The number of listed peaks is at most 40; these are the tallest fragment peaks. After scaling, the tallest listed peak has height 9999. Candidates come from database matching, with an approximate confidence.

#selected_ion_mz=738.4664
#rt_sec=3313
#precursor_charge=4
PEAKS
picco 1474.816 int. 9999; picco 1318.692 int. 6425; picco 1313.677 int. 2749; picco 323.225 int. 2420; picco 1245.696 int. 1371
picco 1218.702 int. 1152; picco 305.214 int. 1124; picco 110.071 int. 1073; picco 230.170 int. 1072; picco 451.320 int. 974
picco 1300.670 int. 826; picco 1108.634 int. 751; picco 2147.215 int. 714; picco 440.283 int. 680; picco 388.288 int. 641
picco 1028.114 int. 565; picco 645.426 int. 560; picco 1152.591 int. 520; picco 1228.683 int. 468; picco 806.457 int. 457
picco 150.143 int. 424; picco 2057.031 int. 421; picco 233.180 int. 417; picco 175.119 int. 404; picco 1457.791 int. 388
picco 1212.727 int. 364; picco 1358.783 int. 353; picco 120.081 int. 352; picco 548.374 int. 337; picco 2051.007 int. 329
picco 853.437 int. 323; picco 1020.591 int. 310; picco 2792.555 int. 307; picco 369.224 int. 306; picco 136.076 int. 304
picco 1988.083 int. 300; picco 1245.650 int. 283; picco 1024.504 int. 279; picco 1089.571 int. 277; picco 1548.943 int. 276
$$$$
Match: (tmtpro)-ALTESTLPK(tmtpro)PVQK(tmtpro)PPK(tmtpro) (fairly confident)
Elemental formula: C111[13C]28H236N24[15N]8O35
Calculated mass: 2949.8373 Da
Precursor mass error: -0.3 ppm
Cleavages seen: 5 of 15
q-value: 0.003
Precursor neutral mass: 2949.836 Da
Order taken from the database: A1-S5, T6-L7, P8-K13
Marked peaks: 305.214 cleaved tag; 451.320 y1; 645.426 y3; 806.457 b5; 548.374 y2; 1020.591 b7

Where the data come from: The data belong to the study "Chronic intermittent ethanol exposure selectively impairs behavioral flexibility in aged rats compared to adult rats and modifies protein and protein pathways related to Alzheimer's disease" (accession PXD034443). Organism: Rattus norvegicus. Sample conditions: material: hippocampus; time: young adult (8 weeks old at start); tmt mix: ethanol gavage and water gavage rats; fraction: 19. The enzyme used for digestion was trypsin. The experiment used Q Exactive HF as its mass spectrometer.